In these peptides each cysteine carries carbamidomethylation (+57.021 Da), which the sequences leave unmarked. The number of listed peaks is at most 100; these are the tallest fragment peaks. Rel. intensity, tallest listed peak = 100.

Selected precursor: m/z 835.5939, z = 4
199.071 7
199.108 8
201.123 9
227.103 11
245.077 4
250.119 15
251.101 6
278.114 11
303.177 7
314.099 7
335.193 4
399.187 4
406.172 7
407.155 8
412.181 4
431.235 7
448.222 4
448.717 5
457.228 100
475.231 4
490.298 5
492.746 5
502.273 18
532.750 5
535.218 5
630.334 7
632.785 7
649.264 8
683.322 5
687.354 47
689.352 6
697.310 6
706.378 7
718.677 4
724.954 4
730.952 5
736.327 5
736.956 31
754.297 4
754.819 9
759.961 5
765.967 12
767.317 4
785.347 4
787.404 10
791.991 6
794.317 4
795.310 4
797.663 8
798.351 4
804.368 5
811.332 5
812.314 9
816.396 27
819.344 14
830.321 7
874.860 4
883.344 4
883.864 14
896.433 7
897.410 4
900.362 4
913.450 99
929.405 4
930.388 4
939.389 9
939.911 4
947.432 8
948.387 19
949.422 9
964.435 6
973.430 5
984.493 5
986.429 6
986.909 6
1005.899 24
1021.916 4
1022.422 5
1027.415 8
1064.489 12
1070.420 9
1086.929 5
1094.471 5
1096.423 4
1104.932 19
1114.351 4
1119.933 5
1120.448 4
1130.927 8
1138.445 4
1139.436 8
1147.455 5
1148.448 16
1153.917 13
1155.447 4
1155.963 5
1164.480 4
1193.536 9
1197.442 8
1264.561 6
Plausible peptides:
1. HPSNMMSKLSSEDEEEDEAEDDQSEASGKK (90%)
Molecular formula: C131H207N37O61S2; Precursor mass error: -6.3 ppm; Matched intensity: 21%; Bond coverage: 13 of 29; From protein: Neuroguidin (NGDN, Q8NEJ9); Location: 133-162; Species: Homo sapiens; Order not fixed by the main ion series: H1-S11, D22-Q23, S24-E25, A26-K30
Assignments:
ion	m/z
y9^2	475.231
y5	490.298
y10^2	532.750
y12^2	632.785
y7-NH3	689.352
y13^2	697.310
y7	706.378
y14^2	754.819
y15^2	819.344
y16-H2O^2	874.860
y16^2	883.864
y17-H2O^2	939.389
y17^2	948.387
y18^2	1005.899
y10	1064.489
y19^2	1070.420
y20-H2O^2	1104.932
b20^2	1138.445
y21-H2O^2	1148.448
y11	1193.536
y12	1264.561

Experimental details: Source organism: Homo sapiens. Experimental condition: material: colorectal cancer cell line; extract: HAMMOC phosphopeptide enrichment (TiO2); strain: RKO. Dissociation method: HCD.